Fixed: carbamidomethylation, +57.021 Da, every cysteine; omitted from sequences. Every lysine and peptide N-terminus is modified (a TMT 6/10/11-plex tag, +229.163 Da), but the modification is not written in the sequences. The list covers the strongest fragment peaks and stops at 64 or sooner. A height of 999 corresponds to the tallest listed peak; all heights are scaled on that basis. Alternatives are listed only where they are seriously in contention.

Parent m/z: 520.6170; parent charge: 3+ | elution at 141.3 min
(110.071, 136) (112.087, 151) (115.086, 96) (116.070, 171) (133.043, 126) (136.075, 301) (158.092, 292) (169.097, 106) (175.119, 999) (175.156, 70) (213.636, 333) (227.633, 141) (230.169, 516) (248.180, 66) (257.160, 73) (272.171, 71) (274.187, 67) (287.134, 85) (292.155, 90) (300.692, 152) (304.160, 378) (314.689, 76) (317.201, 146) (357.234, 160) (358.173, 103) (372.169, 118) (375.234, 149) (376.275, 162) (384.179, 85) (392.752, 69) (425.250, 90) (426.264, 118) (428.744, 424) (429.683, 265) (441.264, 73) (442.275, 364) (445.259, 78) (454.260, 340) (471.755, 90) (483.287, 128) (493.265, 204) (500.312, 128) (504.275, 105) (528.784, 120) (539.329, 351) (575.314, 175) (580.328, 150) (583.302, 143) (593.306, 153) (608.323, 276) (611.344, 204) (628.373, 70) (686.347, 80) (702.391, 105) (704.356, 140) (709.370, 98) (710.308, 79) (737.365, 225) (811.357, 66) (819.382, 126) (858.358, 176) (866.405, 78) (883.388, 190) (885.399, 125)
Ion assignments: 175.119 y1 +R, 274.187 y2 +V, 375.234 y3 +T, 504.275 y4 +E, 575.314 y5 +A, 704.356 y6 +E, 819.382 y7 +D, 500.312 b3 +RGG, 628.373 b4 +Q, 314.689 b4(2+), 428.744 b6(2+) +LD, 493.265 b7(2+) +E, 528.784 b8(2+) +A, 593.306 b9(2+) +E, 158.092 y1-NH3, 257.160 y2-NH3, 686.347 y6-H2O, 426.264 b2-NH3, 213.636 b2-NH3(2+), 483.287 b3-NH3, 611.344 b4-NH3, 112.087 immonium R-NH3, 230.169 cleaved tag
Candidate sequences:
- RGGQLDEAETVR (99%)
Formula: C61[13C]4H111N20[15N]O23
Precursor error: +1.6 ppm
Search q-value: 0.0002
Observed mass: 1558.829 Da
Order taken from the database: R1-G3

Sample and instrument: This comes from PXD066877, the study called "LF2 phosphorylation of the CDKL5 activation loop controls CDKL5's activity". The sample derives from Chlamydomonas reinhardtii. Conditions of this sample: method: TMT 6-plex, Q Exactive Plus. Proteins were digested with trypsin. Fragmentation used: HCD.